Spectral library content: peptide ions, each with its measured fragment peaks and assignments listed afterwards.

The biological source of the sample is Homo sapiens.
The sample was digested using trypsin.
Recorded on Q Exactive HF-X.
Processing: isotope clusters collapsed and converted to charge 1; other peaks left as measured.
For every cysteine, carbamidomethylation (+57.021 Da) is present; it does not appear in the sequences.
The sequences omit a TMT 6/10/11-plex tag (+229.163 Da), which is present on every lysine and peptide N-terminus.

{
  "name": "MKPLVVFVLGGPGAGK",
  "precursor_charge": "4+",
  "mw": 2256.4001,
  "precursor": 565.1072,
  "ions": [[110.071,1],[120.081,13,"Imm-F"],[136.076,3],[155.081,9,"int GP"],[171.113,1,"int LG"],[172.108,1],[212.103,3,"int GGP"],[219.149,2,"int VF-CO"],[226.119,2,"int PGA"],[228.134,1,"int LGG"],[230.170,9,"cleaved tag"],[247.144,1,"int VF"],[248.181,6],[255.145,2],[269.124,1,"int GGPG"],[278.113,1],[361.210,1,"b1"],[376.275,9,"y1"],[430.286,1],[433.297,33,"y2"],[504.334,14,"y3"],[561.356,28,"y4"],[591.366,1],[640.423,5],[648.392,1],[658.408,28,"y5"],[690.474,1,"a2"],[697.418,1],[715.429,4,"y6"],[718.468,5,"b2"],[772.452,7,"y7"],[803.487,3],[900.610,4,"a4"],[917.529,4],[921.583,1],[928.605,18,"b4"],[969.618,1],[972.556,4],[999.678,12,"a5"],[1027.673,63,"b5"],[1082.752,1],[1098.747,9,"a6"],[1126.742,100,"b6"],[1129.680,24],[1229.821,2],[1245.816,13,"a7"],[1273.811,85,"b7"],[1344.885,3,"a8"],[1372.879,27,"b8"],[1485.963,3,"b9"],[1542.986,3,"b10"],[1736.069,1,"b13-H2O"],[2239.400,1]]
}
Confidence in the match: very high, 99%

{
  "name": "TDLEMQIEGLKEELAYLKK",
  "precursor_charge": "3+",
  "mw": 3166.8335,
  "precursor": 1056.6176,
  "ions": [[156.123,2],[157.133,4],[158.130,3],[173.150,2],[175.156,5],[188.160,3],[230.170,43,"cleaved tag"],[248.181,4],[288.203,2],[303.223,2,"a1"],[313.244,2],[331.218,5,"b1"],[376.276,11,"y1"],[446.245,23,"b2"],[559.329,5,"b3"],[660.377,2,"a4"],[688.372,11,"b4"],[733.534,7,"y2"],[819.413,5,"b5"],[846.618,5,"y3"],[852.556,1],[919.477,2,"a6"],[947.471,9,"b6"],[1009.682,7,"y4"],[1060.554,4,"b7"],[1080.719,7,"y5"],[1189.598,5,"b8"],[1193.803,5,"y6"],[1246.620,2,"b9"],[1322.845,4,"y7"],[1327.688,3],[1359.701,2,"b10"],[1451.888,4,"y8"],[1716.961,5,"b11"],[1809.147,5,"y9"],[1822.126,4],[1846.005,5,"b12"],[1922.231,2,"y10"],[1947.051,1,"a13"],[1951.171,1],[1975.047,8,"b13"],[1979.253,9,"y11"],[2088.131,4,"b14"],[2108.297,4,"y12"],[2159.168,5,"b15"],[2221.380,3,"y13"],[2322.215,2,"b16"],[2349.440,2,"y14"],[2435.317,1,"b17"],[2480.478,4,"y15"],[2566.482,2],[2609.516,2,"y16"],[2722.606,6,"y17"],[2792.575,3,"b18"],[2810.590,2],[2837.629,3,"y18"],[2853.587,4],[2938.678,5],[2992.699,2],[2993.701,8],[3010.716,51],[3123.828,1],[3149.826,7],[3167.844,100,"precursor"]]
}
Confidence in the match: very high, 99%